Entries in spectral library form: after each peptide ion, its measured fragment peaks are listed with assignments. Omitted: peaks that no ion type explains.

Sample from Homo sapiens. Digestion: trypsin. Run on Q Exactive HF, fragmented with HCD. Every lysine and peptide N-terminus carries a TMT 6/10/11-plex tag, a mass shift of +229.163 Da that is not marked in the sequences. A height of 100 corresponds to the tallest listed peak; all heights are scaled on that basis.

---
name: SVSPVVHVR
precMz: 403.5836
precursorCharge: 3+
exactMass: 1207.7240
m_z: [503.304,510.317,485.294,411.248,416.272,175.120,237.135,110.072,206.128,699.426,609.386,274.188,317.203,394.221,388.277,230.171,169.134,671.431,336.204,209.141,706.439,475.310,257.162,255.662,493.290,197.129,353.723,158.093,398.261,289.208,600.357,798.497,112.088,433.257,157.109]
RelativeIntensity: [100,62,48,46,38,33,27,23,20,19,18,18,17,12,11,11,10,10,10,10,9,9,5,5,5,5,3,3,3,3,2,2,2,2,1]
label: ["b3","y4","b3-H2O","y3","b2","y1","int. VH","Imm-H","y3++","b5","y5","y2","b1","y3-NH3","a2","whole tag","int. PV-CO","a5","int. VVH","int. VH-CO","y6","a3","y2-NH3","y4++","y4-NH3","int. PV","y6++","y1-NH3","b2-H2O","a1","b4","b6","Imm-R-NH3","int. PVVH","y1-H2O"]
Match confidence: 99%